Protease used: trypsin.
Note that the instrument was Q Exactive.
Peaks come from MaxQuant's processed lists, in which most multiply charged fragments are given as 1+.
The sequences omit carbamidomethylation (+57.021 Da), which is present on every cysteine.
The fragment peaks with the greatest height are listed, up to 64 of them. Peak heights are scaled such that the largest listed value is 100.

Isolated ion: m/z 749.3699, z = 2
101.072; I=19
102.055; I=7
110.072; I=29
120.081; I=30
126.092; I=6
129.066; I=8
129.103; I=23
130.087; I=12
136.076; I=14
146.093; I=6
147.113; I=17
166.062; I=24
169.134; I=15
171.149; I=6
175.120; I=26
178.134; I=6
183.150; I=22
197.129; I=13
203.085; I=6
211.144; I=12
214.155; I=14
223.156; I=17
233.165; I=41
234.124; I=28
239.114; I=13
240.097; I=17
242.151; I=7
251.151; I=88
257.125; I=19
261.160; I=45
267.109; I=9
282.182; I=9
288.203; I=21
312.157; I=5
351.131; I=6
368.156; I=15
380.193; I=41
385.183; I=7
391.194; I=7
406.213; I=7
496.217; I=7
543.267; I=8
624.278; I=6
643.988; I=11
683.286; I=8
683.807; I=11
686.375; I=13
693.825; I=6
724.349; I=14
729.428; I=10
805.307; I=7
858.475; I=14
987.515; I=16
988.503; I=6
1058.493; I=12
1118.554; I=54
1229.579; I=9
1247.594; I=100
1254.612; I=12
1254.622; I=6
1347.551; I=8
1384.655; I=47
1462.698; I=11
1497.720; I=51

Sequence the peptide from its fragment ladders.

Given a precursor m/z of 749.3699 and a charge of 2+, the neutral mass equals 1496.725 Da.

y ladder (C-terminus first), start = water + proton (19.018):
y1 175.120: +156.102 = R
y2 288.203: +113.083 = L/I
y? 729.428: +441.225 = unidentified residues
y? 858.475: +129.047 = E
y? 987.515: +129.040 = E
y? 1118.554: +131.039 = M
y? 1247.594: +129.040 = E
y? 1384.655: +137.061 = H
Last y ion to MH+: 113.08 = L/I

Beginning at a proton (1.007), read the b ions from the N-terminus:
b2 251.151: +250.144 = a gap that may be H + L/I (this step gives no order)
b3 380.193: +129.042 = E

These steps get as far as LHEMEE(441.225 Da)LR, leaving the gaps open. L is written for L/I.

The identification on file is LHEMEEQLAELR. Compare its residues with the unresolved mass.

QLAE weighs 441.222, for the gap of 441.225.
Whole peptide: calculated 1496.729 Da, measured 1496.725.

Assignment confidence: 99%
Assigned peaks: 175.120 is y1, 288.203 is y2, 729.428 is y6, 858.475 is y7, 987.515 is y8, 1118.554 is y9, 1247.594 is y10, 1384.655 is y11, 251.151 is b2, 380.193 is b3, 1229.579 is y10-H2O, 223.156 is a2, 214.155 is int QL-CO, 239.114 is int HE-CO, 242.151 is int QL, 267.109 is int HE, 101.072 is immonium Q, 102.055 is immonium E, 110.072 is immonium H